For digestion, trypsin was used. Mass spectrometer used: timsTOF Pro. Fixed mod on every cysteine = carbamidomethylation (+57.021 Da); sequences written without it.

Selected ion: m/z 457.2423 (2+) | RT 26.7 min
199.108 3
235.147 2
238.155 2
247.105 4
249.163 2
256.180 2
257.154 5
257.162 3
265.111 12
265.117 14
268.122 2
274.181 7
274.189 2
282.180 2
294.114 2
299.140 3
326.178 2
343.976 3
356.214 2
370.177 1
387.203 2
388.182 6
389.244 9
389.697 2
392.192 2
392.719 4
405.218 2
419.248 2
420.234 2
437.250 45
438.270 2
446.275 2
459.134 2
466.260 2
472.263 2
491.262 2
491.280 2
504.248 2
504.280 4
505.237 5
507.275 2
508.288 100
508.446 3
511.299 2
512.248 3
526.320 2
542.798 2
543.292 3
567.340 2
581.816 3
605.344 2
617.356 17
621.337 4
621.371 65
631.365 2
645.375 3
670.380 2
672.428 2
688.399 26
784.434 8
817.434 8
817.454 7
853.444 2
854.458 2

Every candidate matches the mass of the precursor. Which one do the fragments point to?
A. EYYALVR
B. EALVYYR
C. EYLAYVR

The answer is C.

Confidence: secure
Ion assignments: 274.19 is y2, 437.25 is y3, 508.29 is y4, 621.37 is y5, 784.43 is y6, 392.72 is y6^2, 257.16 is y2-17, 491.26 is y4-17, 388.18 is b3-18, 265.12 is a2